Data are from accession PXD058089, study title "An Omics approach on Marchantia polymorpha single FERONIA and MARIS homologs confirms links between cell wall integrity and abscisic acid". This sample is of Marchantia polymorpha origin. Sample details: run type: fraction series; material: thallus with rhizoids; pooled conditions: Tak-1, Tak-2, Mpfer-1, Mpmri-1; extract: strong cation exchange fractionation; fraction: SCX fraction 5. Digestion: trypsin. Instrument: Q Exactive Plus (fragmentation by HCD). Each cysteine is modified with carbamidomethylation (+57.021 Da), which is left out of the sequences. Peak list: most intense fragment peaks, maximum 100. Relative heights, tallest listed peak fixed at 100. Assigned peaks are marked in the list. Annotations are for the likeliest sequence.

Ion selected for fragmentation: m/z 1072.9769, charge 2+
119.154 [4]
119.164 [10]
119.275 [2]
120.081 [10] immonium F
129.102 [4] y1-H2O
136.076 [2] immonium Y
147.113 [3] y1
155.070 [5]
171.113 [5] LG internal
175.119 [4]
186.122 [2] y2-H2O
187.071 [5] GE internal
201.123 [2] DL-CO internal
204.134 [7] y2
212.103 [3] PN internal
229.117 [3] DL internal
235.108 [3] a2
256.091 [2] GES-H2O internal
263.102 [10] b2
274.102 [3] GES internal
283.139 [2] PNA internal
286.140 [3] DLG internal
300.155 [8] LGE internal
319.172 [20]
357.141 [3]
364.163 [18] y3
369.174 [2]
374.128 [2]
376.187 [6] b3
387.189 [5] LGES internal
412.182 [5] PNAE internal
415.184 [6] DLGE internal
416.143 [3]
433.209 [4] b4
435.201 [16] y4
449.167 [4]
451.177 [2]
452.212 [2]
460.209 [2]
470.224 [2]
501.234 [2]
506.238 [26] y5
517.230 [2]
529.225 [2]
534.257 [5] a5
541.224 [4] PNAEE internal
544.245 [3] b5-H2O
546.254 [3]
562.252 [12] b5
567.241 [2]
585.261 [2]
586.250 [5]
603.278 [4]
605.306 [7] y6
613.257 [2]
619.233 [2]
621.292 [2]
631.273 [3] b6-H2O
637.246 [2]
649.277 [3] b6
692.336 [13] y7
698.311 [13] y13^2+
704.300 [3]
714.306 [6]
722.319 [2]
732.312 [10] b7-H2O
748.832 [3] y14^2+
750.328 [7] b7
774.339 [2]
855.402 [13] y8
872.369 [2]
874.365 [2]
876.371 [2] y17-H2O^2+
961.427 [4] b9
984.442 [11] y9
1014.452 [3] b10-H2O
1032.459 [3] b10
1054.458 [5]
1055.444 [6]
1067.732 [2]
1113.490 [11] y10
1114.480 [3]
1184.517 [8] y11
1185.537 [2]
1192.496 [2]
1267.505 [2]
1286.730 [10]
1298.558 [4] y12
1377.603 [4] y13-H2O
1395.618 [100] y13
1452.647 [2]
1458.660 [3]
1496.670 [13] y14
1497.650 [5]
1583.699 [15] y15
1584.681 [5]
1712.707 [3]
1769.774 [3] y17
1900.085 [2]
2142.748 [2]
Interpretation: FDLGESTPNAEEYSVAACGK, 0.99
Mods: only the fixed ones
Molecular formula: C91H137N23O35S
Theoretical neutral mass: 2143.9368 Da
Error: +1.1 ppm
Share of listed intensity explained: 72%
Cleavages seen: 18 of 19
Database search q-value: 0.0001
Protein: Alpha-amylase (AXG93_3911s1400, A0A176W325)
Residues: 479-498
Observed mass: 2143.939 Da
Stretches of unproven order: F1-D2